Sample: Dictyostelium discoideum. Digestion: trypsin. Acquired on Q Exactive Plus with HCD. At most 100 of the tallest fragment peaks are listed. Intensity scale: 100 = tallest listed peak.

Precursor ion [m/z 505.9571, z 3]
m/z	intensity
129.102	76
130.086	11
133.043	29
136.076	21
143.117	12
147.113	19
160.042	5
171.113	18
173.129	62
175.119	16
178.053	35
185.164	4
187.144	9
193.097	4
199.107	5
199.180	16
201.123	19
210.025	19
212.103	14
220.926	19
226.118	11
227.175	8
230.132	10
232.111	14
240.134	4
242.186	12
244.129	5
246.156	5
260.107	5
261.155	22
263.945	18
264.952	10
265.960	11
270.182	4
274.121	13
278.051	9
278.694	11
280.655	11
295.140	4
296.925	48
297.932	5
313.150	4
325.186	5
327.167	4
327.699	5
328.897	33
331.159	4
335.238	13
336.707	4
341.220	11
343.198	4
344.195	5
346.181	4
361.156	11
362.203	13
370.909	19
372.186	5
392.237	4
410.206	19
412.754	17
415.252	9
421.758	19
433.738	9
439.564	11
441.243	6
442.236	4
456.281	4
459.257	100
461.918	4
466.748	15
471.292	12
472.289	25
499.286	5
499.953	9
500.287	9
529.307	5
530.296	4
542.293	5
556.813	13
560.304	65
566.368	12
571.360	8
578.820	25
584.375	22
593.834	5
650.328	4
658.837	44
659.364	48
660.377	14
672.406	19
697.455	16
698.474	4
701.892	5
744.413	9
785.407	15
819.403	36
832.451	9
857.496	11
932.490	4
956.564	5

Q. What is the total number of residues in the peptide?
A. Length: 13 residues.

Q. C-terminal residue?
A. Lysine (K).

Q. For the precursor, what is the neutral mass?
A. Neutral mass = 3 × (m/z − 1.00728) = 1514.849 Da.

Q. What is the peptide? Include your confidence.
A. {"IKQTILC[Carbamidomethyl]VTPTNK": "confident, 99%"}

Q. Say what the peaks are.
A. y1 at 147.113, y2 at 261.155, y3 at 362.203, y4 at 459.257, y4++ at 230.132, y5 at 560.304, y5++ at 280.655, y6 at 659.364, y7 at 819.403, y7++ at 410.206, y8 at 932.490, y8++ at 466.748, y12++ at 701.892, b2 at 242.186, b4 at 471.292, b5 at 584.375, b6 at 697.455, b7 at 857.496, b8 at 956.564, b9++ at 529.307, y1-H2O at 129.102, y1-NH3 at 130.086, y2-NH3 at 244.129, y3-H2O at 344.195, y4-H2O at 441.243, y4-NH3 at 442.236, y5-H2O at 542.293, b5-H2O at 566.368, prec-H2O+++ at 499.953, prec-NH3+++ at 500.287, internal PTN-H2O at 295.140, internal PTN at 313.150, internal QTI-H2O at 325.186, internal QTI at 343.198, internal C[Carbamidomethyl]VT at 361.156, internal QTIL at 456.281, immonium C(cam) at 133.043

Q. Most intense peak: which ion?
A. The signal at m/z 459.257 corresponds to y4, namely the last 4 residues (PTNK), charge 1+.

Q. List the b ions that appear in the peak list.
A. b2, b4, b5, b6, b7, b8 and b9.

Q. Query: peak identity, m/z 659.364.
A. m/z 659.364 represents y6, namely the last 6 residues (VTPTNK), charge 1+.

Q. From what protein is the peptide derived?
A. Uncharacterized protein (DDB_G0279045, Q54XC5), residues 285 to 297.